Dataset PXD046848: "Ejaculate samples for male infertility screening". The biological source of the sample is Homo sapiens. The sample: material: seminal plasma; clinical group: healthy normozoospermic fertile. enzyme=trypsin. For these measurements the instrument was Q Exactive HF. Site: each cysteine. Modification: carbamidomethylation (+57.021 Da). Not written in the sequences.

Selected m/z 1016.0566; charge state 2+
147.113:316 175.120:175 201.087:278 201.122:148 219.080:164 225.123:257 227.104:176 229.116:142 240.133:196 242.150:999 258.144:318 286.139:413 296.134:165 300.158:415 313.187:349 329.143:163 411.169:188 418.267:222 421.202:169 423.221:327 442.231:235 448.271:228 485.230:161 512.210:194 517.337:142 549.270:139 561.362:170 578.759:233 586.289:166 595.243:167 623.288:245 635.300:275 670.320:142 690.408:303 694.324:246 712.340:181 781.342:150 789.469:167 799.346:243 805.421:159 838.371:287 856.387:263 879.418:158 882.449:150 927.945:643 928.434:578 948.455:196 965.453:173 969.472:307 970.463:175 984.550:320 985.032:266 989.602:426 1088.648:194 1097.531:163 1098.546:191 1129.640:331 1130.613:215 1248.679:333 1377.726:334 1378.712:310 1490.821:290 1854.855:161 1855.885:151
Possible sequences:
1) LQAEVLECVSLVELTSLK: 99%
PTMs: only the fixed ones
Molecular formula: C89H155N21O30S
Monoisotopic mass: 2030.0969 Da
Mass error: +0.8 ppm
Explained intensity: 32%
Backbone bonds with an ion: 13 of 17
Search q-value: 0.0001
Protein match: Adenine phosphoribosyltransferase (APRT, P07741)
Residues whose order the peaks leave open: L1-Q2, S10-L11, T15-L17
Fragment ions: 147.113 [y1+] | 225.123 [b2-NH3+] | 242.150 [b2+] | 300.158 [AEV internal] | 313.187 [b3+] | 329.143 [QAE internal] | 442.231 [b4+] | 448.271 [y4+] | 561.362 [y5+] | 690.408 [y6+] | 789.469 [y7+] | 989.602 [y9+] | 1088.648 [y10+] | 1248.679 [y11+] | 1377.726 [y12+] | 1490.821 [y13+]